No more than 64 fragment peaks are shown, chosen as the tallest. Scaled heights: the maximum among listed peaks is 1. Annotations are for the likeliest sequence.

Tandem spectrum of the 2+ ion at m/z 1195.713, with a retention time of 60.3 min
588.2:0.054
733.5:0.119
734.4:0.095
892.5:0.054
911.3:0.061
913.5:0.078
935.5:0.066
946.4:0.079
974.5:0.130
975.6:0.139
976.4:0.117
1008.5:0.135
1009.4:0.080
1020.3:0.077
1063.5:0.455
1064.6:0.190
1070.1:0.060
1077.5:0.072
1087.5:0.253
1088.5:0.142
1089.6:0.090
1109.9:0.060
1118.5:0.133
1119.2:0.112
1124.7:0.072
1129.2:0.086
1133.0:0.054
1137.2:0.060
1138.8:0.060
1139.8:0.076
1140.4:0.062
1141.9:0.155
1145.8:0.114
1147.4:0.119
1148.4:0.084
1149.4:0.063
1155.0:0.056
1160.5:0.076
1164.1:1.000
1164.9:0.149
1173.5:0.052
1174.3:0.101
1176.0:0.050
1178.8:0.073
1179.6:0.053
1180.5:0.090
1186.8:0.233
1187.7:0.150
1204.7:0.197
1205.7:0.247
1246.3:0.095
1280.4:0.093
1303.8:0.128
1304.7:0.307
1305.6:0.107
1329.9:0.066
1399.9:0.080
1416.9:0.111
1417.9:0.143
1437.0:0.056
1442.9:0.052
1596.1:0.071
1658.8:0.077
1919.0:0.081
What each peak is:
mz,ion
733.5,y2 +K[TMT6plex]K[TMT6plex]
975.6,y4 +LE
1204.7,y7 +GAT
1303.8,y8 +V
1416.9,y9 +I
974.5,b7
1087.5,b8 +I
1399.9,y9-NH3
946.4,a7
1186.8,precursor-H2O++
1088.5,b8 13C
Putative peptide: [TMT6plex]-GSVNSNWIVGATLEK[TMT6plex]K[TMT6plex], probability 99%
Chemical formula: C99[13C]12H183N24[15N]3O30 | Calculated monoisotopic mass: 2389.3938 Da | From protein: Mitochondrial import receptor subunit TOM40 homolog (Tomm40, Q9QYA2) | Organism: Mus musculus | Measured neutral mass: 2389.411 Da | Residues the ladder does not order: G1-W7, G10-T12, L13-E14

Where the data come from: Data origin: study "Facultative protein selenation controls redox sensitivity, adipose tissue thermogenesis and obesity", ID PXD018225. This one is from Mus musculus. Tissue homogenized with TCEP and iodoacetamide or NEM alkylation, LysC/trypsin digestion, C18 SPE; nanoLC C18 180 min gradient, data-dependent MS/MS on Orbitrap (Fusion/Velos), some experiments with TMT SPS-MS3 quantitation. Protease used: trypsin. Fragmentation was carried out by CID, with LTQ Orbitrap Velos as the instrument. Fragment m/z values are accurate only to about 0.5.